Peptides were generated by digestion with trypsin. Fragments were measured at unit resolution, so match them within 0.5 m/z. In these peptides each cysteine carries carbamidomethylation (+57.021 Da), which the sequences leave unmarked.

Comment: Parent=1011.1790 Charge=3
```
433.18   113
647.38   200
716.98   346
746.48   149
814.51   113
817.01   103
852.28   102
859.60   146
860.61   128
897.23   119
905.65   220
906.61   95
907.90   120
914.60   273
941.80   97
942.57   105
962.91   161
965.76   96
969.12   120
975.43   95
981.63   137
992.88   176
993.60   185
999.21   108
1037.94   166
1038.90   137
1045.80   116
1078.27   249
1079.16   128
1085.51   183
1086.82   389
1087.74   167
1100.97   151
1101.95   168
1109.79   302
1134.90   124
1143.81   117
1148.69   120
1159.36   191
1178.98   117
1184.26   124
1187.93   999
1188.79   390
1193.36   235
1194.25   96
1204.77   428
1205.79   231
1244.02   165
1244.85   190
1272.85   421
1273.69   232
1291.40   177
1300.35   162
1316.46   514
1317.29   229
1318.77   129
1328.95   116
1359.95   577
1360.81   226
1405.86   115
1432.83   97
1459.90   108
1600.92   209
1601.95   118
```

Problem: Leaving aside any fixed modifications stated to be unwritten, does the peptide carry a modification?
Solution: No, none to report.

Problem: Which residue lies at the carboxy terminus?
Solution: K, that is, lysine.

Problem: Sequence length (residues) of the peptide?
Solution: 30 residues long.

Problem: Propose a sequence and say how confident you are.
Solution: GANASSGLGVQQFSHGQSNPTFLVTIGQTK, 99%

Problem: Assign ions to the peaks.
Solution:
y4 433.18
y6 647.38
y7 746.48
y8 859.60
b19-18^2+ 905.65
y17^2+ 907.90
b19^2+ 914.60
b11 942.57
b20^2+ 962.91
y18^2+ 981.63
y19^2+ 1045.80
b22^2+ 1086.82
y20^2+ 1109.79
b23^2+ 1143.81
y21^2+ 1159.36
b24-18^2+ 1184.26
y22^2+ 1187.93
b24^2+ 1193.36
y11 1204.77
y11 iso1 1205.79
y23^2+ or b25^2+ 1244.02
y24^2+ 1272.85
b26^2+ 1300.35
y25^2+ 1316.46
y12 1318.77
b27^2+ 1328.95
y26^2+ 1359.95
y13 1405.86

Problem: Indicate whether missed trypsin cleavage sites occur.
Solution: No.

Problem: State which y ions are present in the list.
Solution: y4, y6, y7, y8, y11, y12, y13, y17, y18, y19, y20, y21, y22, y24, y25 and y26.

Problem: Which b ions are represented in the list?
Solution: b11, b19, b20, b22, b23, b24, b26 and b27.